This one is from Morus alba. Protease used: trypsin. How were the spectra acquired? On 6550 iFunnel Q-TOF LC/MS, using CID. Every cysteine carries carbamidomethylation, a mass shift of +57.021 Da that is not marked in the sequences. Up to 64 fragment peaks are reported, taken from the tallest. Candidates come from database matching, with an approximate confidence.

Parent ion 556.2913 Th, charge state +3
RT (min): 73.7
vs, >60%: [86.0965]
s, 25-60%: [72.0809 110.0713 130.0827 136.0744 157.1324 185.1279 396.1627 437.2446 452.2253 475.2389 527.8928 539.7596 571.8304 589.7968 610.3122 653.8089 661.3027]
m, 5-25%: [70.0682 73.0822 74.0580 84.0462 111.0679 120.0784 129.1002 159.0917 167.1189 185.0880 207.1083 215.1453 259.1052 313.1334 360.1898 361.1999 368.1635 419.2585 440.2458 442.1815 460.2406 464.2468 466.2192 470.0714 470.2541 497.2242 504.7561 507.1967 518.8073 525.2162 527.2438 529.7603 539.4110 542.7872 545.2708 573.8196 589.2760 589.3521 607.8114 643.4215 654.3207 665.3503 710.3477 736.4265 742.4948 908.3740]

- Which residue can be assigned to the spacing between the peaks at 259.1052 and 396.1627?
  A difference of 137.0575 is observed; it matches histidine (H), residue mass 137.0589.

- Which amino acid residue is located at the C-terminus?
  Lysine (K).

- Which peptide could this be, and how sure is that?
  (-17.03)-QFHEIVGHFVEITK
Chance of being right: 99%

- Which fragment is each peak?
  72.0809 imm(V) | 86.0965 imm(L/I) | 110.0713 imm(H) | 120.0784 imm(F) | 129.1002 y1-18 | 259.1052 b2 | 368.1635 a3 | 396.1627 b3 | 437.2446 y7^2 | 466.2192 b8^2 | 470.2541 y12^3 | 507.1967 b4-18 | 525.2162 b4 | 539.7596 b9^2 | 571.8304 y10^2 | 589.3521 y5 | 653.8089 b11^2 | 710.3477 b12^2 | 736.4265 y6